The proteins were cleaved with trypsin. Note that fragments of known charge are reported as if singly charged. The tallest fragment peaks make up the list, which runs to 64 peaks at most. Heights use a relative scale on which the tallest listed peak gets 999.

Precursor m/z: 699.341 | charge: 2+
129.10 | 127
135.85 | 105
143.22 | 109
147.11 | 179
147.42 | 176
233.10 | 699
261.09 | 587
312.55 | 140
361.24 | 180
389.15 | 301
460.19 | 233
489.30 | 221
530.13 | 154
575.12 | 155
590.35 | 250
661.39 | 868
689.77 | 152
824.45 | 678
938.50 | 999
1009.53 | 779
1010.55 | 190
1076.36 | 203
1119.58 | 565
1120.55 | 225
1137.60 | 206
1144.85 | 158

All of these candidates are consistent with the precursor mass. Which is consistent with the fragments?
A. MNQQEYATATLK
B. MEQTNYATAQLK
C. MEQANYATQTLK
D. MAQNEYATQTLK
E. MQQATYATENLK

Candidate C.

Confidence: 0.99
Peak labels: 147.11 [y1], 361.24 [y3], 489.30 [y4], 590.35 [y5], 661.39 [y6], 824.45 [y7], 938.50 [y8], 1009.53 [y9], 1137.60 [y10], 261.09 [b2], 389.15 [b3], 460.19 [b4], 129.10 [y1-H2O], 1119.58 [y10-H2O], 1120.55 [y10-NH3], 233.10 [a2]